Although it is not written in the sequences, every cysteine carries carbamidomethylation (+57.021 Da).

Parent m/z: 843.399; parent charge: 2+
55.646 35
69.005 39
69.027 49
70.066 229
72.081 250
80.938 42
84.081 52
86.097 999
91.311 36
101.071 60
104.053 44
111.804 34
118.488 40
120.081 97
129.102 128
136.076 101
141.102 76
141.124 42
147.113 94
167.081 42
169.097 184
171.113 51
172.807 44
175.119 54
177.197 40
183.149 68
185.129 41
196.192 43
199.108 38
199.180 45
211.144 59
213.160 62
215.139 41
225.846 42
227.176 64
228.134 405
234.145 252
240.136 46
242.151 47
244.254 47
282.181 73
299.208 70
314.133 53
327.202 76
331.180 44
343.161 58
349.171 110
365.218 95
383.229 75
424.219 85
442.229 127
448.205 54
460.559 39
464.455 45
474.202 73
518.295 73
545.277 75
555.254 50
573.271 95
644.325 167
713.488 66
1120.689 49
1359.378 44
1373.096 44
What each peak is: [(70.066, "immonium P"), (72.081, "immonium V"), (84.081, "immonium K-NH3"), (86.097, "immonium L/I"), (104.053, "immonium M"), (129.102, "y1-H2O"), (147.113, "y1"), (171.113, "internal GI"), (213.160, "internal IV"), (228.134, "b3"), (299.208, "a4"), (327.202, "b4"), (424.219, "b5-H2O"), (442.229, "b5"), (448.205, "y4"), (545.277, "a6"), (555.254, "b6-H2O"), (573.271, "b6"), (644.325, "y6")]
Peptide: GGIVDMPGEWPVGDEK
Match probability: 90%
Could also be: n/a
Modifications: none
Formula: C74H112N18O25S
Monoisotopic mass: 1684.7767 Da
Intensity explained: 53%
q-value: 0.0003
Source protein: Alpha-1,4 glucan phosphorylase (CNAG_06666, J9VRE2)
Measured neutral mass: 1684.783 Da
Order taken from the database: G1-I3, P7-W10, P11-V12, G13-E15

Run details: Sample species: Cryptococcus neoformans VNI. The sample: strain: clinical isolate 2807 (VNI); material: cytoplasmic protein extract of yeast cells; medium: minimal medium. Proteins were cut into peptides with trypsin. Measurements were performed with Q Exactive HF as the instrument.